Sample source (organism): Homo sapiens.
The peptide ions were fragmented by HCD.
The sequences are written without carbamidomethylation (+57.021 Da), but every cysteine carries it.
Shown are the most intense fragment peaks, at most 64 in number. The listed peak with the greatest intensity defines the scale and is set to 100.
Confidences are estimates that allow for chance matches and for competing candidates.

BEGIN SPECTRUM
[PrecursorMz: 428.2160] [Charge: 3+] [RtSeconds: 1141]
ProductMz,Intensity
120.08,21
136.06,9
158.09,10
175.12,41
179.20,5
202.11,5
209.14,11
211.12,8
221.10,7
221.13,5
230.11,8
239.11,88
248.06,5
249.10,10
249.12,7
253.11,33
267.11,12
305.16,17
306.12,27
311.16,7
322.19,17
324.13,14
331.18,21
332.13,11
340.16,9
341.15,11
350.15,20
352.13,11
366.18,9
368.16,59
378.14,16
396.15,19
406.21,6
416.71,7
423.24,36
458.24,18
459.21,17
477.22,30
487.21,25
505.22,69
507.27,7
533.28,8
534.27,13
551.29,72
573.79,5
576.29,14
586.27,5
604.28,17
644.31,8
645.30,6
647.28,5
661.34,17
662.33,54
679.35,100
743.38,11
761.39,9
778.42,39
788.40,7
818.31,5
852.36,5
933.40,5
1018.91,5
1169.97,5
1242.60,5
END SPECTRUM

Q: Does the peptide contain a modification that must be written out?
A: No modifications to list.

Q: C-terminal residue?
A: That is arginine (R).

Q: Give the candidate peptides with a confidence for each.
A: HTEHVQQTFR
ID confidence: confident

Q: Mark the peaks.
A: 679.35 -> y5, 239.11 -> b2, 551.29 -> y4, 505.22 -> b4, 368.16 -> b3, 662.33 -> y5-NH3, 175.12 -> y1, 778.42 -> y6, 423.24 -> y3, 253.11 -> b4 2+, 477.22 -> a4, 487.21 -> b4-H2O, 331.18 -> y5-H2O 2+, 120.08 -> F immonium, 350.15 -> b3-H2O, 458.24 -> y7 2+, 322.19 -> y2, 305.16 -> y2-NH3, 604.28 -> b5, 661.34 -> y5-H2O, 576.29 -> a5, 534.27 -> y4-NH3, 267.11 -> internal EH, 249.10 -> internal EH-H2O, 158.09 -> y1-NH3, 761.39 -> y6-NH3, 340.16 -> a3, 366.18 -> internal EHV, 533.28 -> y4-H2O, 211.12 -> a2, 221.10 -> b2-H2O, 249.12 -> internal TF, 406.21 -> y3-NH3, 586.27 -> b5-H2O, 221.13 -> internal TF-CO

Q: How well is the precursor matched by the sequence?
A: By calculation the m/z is 428.2144, which means an error of +3.7 ppm.

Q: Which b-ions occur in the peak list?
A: b2, b3, b4 and b5.

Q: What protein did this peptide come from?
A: Heat shock protein beta-7 (HSPB7, Q9UBY9), residues 156 to 165.